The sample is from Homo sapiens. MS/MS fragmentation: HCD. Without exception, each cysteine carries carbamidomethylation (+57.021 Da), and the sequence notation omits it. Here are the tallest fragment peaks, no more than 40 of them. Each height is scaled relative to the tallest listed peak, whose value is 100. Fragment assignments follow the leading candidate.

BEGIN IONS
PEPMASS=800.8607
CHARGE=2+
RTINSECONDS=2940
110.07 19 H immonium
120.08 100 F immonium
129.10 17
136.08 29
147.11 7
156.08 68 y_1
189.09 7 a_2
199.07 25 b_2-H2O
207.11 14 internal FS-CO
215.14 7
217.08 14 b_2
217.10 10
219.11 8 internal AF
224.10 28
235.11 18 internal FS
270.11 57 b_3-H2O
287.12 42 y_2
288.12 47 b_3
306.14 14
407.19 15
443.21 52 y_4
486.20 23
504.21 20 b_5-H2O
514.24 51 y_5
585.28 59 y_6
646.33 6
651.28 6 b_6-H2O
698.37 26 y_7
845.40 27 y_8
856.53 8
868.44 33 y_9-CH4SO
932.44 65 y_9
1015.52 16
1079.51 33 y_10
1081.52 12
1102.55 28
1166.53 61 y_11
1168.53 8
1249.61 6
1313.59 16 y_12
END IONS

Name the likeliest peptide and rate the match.
ESAFSFSM[Oxidation]LAAGVMH (0.99)

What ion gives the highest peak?
m/z 120.08 is identified as F immonium, representing the immonium ion of phenylalanine.